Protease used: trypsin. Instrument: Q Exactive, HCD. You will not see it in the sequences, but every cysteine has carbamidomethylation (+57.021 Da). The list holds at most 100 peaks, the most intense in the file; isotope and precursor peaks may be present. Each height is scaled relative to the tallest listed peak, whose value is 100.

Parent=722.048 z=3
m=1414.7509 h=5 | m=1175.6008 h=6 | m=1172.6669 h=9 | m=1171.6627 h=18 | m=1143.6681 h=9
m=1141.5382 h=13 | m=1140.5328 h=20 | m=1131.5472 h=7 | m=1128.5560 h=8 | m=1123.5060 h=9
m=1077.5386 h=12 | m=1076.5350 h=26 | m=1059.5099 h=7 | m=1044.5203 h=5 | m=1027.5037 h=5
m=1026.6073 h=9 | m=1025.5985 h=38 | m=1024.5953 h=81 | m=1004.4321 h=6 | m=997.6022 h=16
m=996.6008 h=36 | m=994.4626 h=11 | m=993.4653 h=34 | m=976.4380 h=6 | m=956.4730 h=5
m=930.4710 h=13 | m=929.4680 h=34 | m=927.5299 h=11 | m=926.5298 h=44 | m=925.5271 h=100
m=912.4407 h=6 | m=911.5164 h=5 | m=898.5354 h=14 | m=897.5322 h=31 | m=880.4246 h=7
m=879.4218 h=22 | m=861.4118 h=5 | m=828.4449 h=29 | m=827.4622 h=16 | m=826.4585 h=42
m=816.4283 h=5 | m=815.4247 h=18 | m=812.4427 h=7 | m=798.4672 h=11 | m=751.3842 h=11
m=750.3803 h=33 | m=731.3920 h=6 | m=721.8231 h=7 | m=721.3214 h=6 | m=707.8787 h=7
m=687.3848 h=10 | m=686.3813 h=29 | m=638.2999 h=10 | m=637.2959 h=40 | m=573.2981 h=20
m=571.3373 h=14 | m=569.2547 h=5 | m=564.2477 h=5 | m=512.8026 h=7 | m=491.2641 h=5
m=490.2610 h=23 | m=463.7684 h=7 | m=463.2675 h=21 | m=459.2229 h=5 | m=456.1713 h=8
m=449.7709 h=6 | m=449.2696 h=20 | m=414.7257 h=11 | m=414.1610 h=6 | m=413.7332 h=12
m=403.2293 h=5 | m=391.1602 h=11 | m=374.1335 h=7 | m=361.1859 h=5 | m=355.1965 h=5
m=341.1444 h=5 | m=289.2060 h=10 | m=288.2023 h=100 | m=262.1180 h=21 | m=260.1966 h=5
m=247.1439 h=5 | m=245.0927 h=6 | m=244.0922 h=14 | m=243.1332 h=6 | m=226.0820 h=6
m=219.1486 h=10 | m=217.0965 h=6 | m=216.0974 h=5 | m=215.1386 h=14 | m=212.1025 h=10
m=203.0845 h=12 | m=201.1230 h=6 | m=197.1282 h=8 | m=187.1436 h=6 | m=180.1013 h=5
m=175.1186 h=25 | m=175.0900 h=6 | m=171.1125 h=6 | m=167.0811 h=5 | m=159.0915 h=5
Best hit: LGMLRPSAVVFNELM[+15.9949]SDIR (very strong, 99%)
Molecular formula: C94H158N26O28S2
Calculated mass: 2163.1180 Da
Share of listed intensity explained: 83%
Bond coverage: 13 of 18
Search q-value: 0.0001
Source protein: Methyl-accepting chemotaxis sensory transducer (Cthe_3156, A3DK72)
Protein positions: 88-106
Species: Acetivibrio thermocellus
Measured neutral mass: 2163.122 Da
Residues the ladder does not order: L1-G2, M3-R5, P6-A8
Matched peaks:
b2: 171.1125
y1: 175.1186
int(EL-CO): 215.1386
int(NE-CO): 216.0974
int(VF-CO): 219.1486
int(NE-H2O): 226.0820
int(EL): 243.1332
int(NE): 244.0922
int(NE) iso1: 245.0927
int(VF): 247.1439
int(FN): 262.1180
y2: 288.2023
y2 iso1: 289.2060
int(PSAV): 355.1965
int(VFN): 361.1859
int(FNE): 391.1602
y3: 403.2293
b8^2+: 413.7332
b9^2+: 463.2675
b9^2+ iso1: 463.7684
y4: 490.2610
y4 iso1: 491.2641
b10^2+: 512.8026
b5: 571.3373
y5-CH4SO: 573.2981
y5: 637.2959
y5 iso1: 638.2999
y6-CH4SO: 686.3813
y6-CH4SO iso1: 687.3848
b13^2+: 707.8787
y6: 750.3803
y6 iso1: 751.3842
a8: 798.4672
y7-CH4SO: 815.4247
y7-CH4SO iso1: 816.4283
b8: 826.4585
b8 iso1: 827.4622
y7-H2O: 861.4118
y7: 879.4218
y7 iso1: 880.4246
a9: 897.5322
a9 iso1: 898.5354
b9: 925.5271
b9 iso1: 926.5298
b9 iso2: 927.5299
y8-CH4SO: 929.4680
y8-CH4SO iso1: 930.4710
y8-NH3: 976.4380
y8: 993.4653
y8 iso1: 994.4626
a10: 996.6008
a10 iso1: 997.6022
b10: 1024.5953
b10 iso1: 1025.5985
b10 iso2: 1026.6073
y9-CH4SO: 1076.5350
y9-CH4SO iso1: 1077.5386
y9-NH3: 1123.5060
y9: 1140.5328
y9 iso1: 1141.5382
a11: 1143.6681
b11: 1171.6627
b11 iso1: 1172.6669
y10-CH4SO: 1175.6008
b13: 1414.7509